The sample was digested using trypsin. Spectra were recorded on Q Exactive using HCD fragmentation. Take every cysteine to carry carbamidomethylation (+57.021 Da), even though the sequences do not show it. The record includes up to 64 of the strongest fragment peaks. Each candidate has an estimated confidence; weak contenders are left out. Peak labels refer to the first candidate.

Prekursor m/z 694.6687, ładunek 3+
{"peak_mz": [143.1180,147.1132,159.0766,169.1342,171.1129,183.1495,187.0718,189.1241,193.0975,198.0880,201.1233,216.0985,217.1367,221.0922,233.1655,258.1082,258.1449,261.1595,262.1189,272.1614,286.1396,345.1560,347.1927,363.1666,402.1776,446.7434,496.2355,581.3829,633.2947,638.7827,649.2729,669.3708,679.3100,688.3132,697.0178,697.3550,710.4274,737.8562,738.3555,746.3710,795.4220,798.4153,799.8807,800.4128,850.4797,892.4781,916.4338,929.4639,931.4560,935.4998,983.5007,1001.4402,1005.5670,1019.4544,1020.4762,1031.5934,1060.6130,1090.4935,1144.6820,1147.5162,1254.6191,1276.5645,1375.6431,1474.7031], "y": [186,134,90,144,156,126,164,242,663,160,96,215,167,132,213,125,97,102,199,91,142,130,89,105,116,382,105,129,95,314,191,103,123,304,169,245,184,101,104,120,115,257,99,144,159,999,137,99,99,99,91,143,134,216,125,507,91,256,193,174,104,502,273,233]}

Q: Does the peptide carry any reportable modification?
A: No, none.

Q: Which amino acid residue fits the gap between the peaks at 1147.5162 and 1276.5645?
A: The difference is 129.0483, which corresponds to glutamate (E), residue mass 129.0426.

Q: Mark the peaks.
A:
mz,ion
171.11,y2-H2O
189.12,y2
193.10,a2
221.09,b2
258.11,int. AGE
258.14,int. SVA
272.16,int. TGL
286.14,int. GEV
345.16,int. FNT-H2O
347.19,y4
363.17,int. FNT
638.78,b13^2+
649.27,b6
679.31,b14-H2O^2+
688.31,b14^2+
737.86,b15^2+
738.36,b15^2+ isotope
931.46,y19^2+
935.50,y9
1001.44,b10-H2O
1019.45,b10
1090.49,b11
1147.52,b12
1276.56,b13
1375.64,b14
1474.70,b15

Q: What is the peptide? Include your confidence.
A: GYSFGHPSSVAGEVVFNTGLG
Match probability: 99%

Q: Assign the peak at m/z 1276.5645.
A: The ion at m/z 1276.5645 is b13, corresponding to the first 13 residues (GYSFGHPSSVAGE), charge 1+.

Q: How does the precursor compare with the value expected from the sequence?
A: theoretical_mz=694.6691; error=-0.6 ppm.